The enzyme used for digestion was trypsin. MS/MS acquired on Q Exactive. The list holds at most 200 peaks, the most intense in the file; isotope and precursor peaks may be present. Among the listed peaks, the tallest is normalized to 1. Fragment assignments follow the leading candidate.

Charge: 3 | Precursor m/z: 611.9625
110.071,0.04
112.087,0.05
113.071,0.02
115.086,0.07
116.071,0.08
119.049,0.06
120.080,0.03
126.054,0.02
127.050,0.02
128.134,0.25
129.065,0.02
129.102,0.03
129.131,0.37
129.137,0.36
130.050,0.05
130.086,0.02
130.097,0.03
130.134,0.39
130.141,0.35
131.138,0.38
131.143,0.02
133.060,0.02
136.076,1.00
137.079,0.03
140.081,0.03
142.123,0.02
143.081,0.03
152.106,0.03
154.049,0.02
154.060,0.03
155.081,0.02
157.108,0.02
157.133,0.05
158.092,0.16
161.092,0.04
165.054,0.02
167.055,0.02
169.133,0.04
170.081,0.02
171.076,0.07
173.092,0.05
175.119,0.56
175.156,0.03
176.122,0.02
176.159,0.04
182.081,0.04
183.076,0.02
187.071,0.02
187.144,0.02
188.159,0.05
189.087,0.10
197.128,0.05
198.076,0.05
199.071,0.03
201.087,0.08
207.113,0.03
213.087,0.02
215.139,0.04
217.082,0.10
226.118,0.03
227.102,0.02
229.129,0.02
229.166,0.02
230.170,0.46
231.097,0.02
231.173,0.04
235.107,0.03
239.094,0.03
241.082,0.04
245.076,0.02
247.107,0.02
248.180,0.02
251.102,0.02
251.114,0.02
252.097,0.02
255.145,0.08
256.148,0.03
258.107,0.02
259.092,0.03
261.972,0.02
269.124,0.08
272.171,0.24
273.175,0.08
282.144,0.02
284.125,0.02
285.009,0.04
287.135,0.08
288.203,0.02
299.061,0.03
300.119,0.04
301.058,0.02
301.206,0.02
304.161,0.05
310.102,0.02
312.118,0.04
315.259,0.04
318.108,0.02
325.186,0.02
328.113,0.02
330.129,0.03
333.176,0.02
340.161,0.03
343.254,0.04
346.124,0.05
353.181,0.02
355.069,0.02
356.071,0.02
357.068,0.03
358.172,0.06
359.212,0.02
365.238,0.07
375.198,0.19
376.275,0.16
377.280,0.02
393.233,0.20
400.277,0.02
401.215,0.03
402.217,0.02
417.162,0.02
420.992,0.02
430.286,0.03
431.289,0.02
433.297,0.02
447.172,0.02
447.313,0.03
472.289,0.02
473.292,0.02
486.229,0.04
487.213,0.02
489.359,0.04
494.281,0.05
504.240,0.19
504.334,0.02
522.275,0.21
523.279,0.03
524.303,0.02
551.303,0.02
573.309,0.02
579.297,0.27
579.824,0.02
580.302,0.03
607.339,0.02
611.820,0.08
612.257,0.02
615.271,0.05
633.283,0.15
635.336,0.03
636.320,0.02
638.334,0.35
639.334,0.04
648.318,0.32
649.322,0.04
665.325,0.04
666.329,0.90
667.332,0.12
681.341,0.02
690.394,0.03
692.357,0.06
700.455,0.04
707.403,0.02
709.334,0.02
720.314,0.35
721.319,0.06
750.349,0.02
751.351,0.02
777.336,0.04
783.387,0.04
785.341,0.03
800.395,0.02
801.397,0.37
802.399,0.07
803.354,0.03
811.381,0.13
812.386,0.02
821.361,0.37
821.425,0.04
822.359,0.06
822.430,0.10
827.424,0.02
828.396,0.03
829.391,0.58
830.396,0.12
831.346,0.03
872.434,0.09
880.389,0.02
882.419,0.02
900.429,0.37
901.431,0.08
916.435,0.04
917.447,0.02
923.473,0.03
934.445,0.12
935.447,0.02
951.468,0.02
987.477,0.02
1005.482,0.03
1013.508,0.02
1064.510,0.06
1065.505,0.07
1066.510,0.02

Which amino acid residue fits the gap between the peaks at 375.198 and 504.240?
The separation is 129.042, consistent with glutamate (E) at residue mass 129.043.

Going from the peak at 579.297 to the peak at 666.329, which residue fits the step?
Observed 87.032, residue mass 87.032, matched to serine (S).

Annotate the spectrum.
y1 175.12; y2 304.16; y3 375.20; y4 504.24; y5 633.28; y6 720.31; y7 821.36; y8 934.45; y9 1005.48; b1 393.23; b2 522.28; b3 579.30; b4 666.33; b5 829.39; b6 900.43; b7 1013.51; y1-H2O 157.11; y1-NH3 158.09; y2-NH3 287.14; y3-NH3 358.17; y4-H2O 486.23; y4-NH3 487.21; y5-H2O 615.27; y7-H2O 803.35; y8-H2O 916.44; y9-H2O 987.48; b4-H2O 648.32; b5-H2O 811.38; b6-H2O 882.42; a1 365.24; a2 494.28; a3 551.30; a4 638.33; a5 801.40; a6 872.43; internal-TS-CO 161.09; internal-TS-H2O 171.08; internal-EA-CO 173.09; internal-EA-H2O 183.08; internal-EG 187.07; internal-LT-CO 187.14; internal-TS 189.09; internal-LT-H2O 197.13; internal-SE-H2O 199.07; internal-EA 201.09; internal-YA-CO 207.11; internal-LT 215.14; internal-SE 217.08; internal-EE-CO 231.10; internal-YA 235.11; internal-EE-H2O 241.08; internal-SY 251.10; internal-EE 259.09; internal-EEA-H2O 312.12; internal-SEE-H2O 328.11; internal-EEA 330.13; internal-SEE 346.12; internal-SEEA 417.16; internal-TSEE 447.17; R-NH3 immonium 112.09; Y immonium 136.08; whole tag 230.17; reporter 128.13; reporter 129.13; reporter 129.14; reporter 130.13; reporter 130.14; reporter 131.14; reporter 131.14; Y immonium isotope 137.08; y1 isotope 176.12; whole tag isotope 231.17; b2 isotope 523.28; b3 isotope 580.30; a4 isotope 639.33; b4-H2O isotope 649.32; b4 isotope 667.33; y6 isotope 721.32; a5 isotope 802.40; b5-H2O isotope 812.39; y7 isotope 822.36; b5 isotope 830.40; b6 isotope 901.43; y8-H2O isotope 917.45; y8 isotope 935.45

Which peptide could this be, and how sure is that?
[+229.1629]-YEGSYALTSEEAER [very high, 99%]